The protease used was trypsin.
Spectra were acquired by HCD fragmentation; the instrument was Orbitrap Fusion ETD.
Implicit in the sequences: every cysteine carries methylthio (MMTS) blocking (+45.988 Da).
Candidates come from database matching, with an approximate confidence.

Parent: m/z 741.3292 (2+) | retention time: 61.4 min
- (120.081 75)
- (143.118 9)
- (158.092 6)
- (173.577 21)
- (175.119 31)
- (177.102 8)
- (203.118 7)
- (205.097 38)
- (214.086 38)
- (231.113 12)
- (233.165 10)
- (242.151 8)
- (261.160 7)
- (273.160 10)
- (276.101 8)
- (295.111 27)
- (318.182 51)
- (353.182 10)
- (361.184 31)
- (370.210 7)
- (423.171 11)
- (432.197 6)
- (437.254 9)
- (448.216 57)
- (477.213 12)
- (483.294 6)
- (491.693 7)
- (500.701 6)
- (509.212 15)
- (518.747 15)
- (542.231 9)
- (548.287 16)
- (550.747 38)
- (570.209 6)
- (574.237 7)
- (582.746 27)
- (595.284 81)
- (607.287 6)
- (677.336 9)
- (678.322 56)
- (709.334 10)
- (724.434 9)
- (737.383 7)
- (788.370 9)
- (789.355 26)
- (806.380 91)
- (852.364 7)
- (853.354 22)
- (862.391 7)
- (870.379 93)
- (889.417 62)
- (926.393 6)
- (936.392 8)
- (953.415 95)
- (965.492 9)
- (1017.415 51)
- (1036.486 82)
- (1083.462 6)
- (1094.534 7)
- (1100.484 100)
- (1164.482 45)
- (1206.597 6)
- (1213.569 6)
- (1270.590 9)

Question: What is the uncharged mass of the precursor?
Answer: Mass (neutral) 1480.644 Da, computed as (m/z − 1.00728) × 2.

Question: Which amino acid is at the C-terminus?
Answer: Residue: arginine (R).

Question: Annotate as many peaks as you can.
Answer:
120.081	immonium F
158.092	y1-NH3
175.119	y1
177.102	a2
205.097	b2
233.165	internal IF-CO
261.160	internal IF
276.101	internal M(ox)Q
295.111	internal FM(ox)
318.182	b3
361.184	y3
423.171	internal FM(ox)Q
448.216	y4
477.213	y8-CH4SO^2
500.701	y8-NH3^2
509.212	y8^2
548.287	b5-CH4SO
550.747	y9-CH4SO^2
570.209	internal FM(ox)QM(ox)
574.237	y9-NH3^2
582.746	y9^2
595.284	y5
678.322	y6-CH4SO
709.334	parent-CH4SO^2
806.380	y7-CH4SO
852.364	y7-H2O
853.354	y7-NH3
870.379	y7
953.415	y8-CH4SO
1017.415	y8
1100.484	y9-CH4SO
1164.482	y9
1213.569	y10-CH4SO
1270.590	y11-CH4SO

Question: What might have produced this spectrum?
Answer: FGIFM(ox)QM(ox)FSGER
Match confidence: secure

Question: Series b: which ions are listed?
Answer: b2 and b3.

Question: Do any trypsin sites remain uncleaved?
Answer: No missed cleavages.

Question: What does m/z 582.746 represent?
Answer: The ion at m/z 582.746 is y9^2, corresponding to the last 9 residues (FMQMFSGER), charge 2+.